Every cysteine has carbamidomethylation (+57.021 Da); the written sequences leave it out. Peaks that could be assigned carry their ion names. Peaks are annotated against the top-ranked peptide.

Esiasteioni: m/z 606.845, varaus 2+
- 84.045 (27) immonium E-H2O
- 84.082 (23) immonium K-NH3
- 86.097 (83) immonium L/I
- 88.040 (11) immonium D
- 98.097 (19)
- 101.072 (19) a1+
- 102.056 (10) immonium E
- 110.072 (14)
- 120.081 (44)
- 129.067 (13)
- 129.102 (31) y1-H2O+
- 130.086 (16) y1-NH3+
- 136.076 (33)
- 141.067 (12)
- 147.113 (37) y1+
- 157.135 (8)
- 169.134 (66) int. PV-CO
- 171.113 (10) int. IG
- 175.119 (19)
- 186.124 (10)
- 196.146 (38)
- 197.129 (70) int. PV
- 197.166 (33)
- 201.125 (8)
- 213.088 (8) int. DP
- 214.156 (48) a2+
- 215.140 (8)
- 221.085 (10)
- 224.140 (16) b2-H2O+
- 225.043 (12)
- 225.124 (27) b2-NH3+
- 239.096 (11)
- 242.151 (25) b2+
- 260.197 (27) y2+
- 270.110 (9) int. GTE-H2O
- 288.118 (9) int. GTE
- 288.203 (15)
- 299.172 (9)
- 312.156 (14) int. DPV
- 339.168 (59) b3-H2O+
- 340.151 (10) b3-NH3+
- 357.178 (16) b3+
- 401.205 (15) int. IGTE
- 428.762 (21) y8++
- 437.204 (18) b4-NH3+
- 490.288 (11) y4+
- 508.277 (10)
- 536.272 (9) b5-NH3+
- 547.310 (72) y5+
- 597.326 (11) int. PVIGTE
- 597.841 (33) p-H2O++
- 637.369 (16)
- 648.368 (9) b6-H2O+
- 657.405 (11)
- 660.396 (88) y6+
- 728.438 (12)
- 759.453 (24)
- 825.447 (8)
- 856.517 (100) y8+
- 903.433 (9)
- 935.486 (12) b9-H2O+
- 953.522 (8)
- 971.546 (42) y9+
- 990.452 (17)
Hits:
#1 QLDPVIGTELK, secure, 99%
PTMs: none
Share of listed intensity explained: 72%
Bonds covered: 7 of 10
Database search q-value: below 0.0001
Measured neutral mass: 1211.675 Da
Order not shown by the fragments: Q1-L2, P4-V5, T8-E9

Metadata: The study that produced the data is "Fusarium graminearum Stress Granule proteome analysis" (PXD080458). organism=Fusarium graminearum. Conditions of this sample: extract: stress granule-enriched fraction. Peptides were produced with trypsin as the protease. The experiment used Q Exactive as its mass spectrometer.